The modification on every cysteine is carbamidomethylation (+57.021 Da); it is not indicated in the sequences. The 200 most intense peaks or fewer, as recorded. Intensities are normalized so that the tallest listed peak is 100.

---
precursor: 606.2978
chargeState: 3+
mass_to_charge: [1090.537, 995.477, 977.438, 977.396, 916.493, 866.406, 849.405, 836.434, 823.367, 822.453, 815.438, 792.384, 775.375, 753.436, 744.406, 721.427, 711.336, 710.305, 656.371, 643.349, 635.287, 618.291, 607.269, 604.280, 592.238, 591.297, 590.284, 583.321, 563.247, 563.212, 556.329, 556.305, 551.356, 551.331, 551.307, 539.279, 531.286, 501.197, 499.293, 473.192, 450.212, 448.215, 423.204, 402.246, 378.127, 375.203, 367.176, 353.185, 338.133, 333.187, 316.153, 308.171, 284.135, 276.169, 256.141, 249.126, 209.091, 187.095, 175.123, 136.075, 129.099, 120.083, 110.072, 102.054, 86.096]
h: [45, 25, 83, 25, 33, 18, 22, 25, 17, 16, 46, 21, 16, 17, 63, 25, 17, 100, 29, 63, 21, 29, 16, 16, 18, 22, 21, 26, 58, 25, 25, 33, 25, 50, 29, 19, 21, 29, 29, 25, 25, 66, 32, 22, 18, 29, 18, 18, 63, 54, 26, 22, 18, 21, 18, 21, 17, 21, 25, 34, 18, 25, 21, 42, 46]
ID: EPEYVPWTATSGPGGIR 0.90
PTMs: none
Elemental formula: C82H121N21O26
Mass error: -4.2 ppm
Matched intensity: 27%
Observed mass: 1815.872 Da
Stretches of unproven order: E1-W7, G14-R17
Peak assignments:
m/z 86.096: immonium L/I
m/z 102.054: a1
m/z 136.075: immonium Y
m/z 209.091: b2-H2O
m/z 338.133: b3-H2O
m/z 402.246: y4
m/z 499.293: y5
m/z 501.197: b4-H2O
m/z 556.329: y6
m/z 591.297: y12-H2O²⁺
m/z 643.349: y7
m/z 744.406: y8
m/z 815.438: y9
m/z 916.493: y10

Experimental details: The sample was prepared from Homo sapiens. Sample details: strain: induced pluripotent stem cell line 606A1, passage 46; material: cell lysate. Protease used: trypsin. Data were collected on TripleTOF 5600.